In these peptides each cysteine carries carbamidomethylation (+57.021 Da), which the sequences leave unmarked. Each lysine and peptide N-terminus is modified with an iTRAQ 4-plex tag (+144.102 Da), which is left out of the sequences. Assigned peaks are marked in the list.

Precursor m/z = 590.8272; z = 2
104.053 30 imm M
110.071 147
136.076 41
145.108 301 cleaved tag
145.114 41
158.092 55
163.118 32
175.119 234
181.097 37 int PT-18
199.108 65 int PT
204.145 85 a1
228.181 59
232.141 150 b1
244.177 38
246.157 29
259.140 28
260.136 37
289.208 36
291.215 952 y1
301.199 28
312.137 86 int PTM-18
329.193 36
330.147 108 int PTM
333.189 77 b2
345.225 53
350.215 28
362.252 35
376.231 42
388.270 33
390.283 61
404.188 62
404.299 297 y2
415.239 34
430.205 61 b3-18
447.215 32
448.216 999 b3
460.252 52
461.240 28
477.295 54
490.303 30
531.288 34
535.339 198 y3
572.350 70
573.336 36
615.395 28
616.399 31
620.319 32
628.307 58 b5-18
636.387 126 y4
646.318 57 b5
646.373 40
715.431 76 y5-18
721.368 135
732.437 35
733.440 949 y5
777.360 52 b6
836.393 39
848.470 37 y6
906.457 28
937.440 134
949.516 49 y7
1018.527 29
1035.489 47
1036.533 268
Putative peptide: STDPTMIK - 99%
PTMs: only the fixed ones; Theoretical neutral mass: 1179.6413 Da; Mass error: -1.2 ppm; Matched intensity: 67%; Backbone bonds with an ion: 7 of 7; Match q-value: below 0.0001; Stretches of unproven order: none

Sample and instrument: Species: Mus musculus. Recorded for this sample: material: sperm; itraq mix: Cmtm4 knockout and wild type. Peptides were generated by digestion with trypsin. Acquired on Q Exactive.